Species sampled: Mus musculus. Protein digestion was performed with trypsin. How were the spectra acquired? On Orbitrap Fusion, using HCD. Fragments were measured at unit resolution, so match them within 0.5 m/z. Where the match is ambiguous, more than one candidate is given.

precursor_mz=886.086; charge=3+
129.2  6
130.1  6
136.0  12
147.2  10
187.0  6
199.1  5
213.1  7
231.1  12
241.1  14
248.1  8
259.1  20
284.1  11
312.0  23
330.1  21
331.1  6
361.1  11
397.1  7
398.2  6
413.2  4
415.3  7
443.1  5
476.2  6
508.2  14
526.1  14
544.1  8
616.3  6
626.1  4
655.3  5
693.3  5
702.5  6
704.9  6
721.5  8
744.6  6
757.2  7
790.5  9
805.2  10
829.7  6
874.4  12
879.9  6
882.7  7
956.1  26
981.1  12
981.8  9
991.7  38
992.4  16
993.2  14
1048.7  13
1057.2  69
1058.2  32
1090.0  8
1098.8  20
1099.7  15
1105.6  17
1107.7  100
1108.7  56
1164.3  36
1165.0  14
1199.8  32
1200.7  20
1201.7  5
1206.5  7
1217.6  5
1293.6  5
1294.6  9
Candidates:
* EEALTMAFRGEQSTGENSLEDLTK	firm
Formula: C110H178N30O44S
Explained intensity: 56%
Cleavages seen: 14 of 23
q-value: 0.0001
Taxon: Mus musculus
Interpreted peaks: 147.2 is y1, 248.1 is y2, 361.1 is y3, 476.2 is y4, 1105.6 is y10, 1206.5 is y11, 1293.6 is y12, 882.7 is y16^2, 956.1 is y17^2, 991.7 is y18^2, 1057.2 is y19^2, 1107.7 is y20^2, 1164.3 is y21^2, 1199.8 is y22^2, 259.1 is b2, 330.1 is b3, 443.1 is b4, 544.1 is b5, 129.2 is y1-18, 702.5 is y13-18^2, 1098.8 is y20-18^2, 241.1 is b2-18, 526.1 is b5-18, 1217.6 is b11-18, 415.3 is a4, 231.1 is a2 or y2-17, 1048.7 is y9 or y19-17^2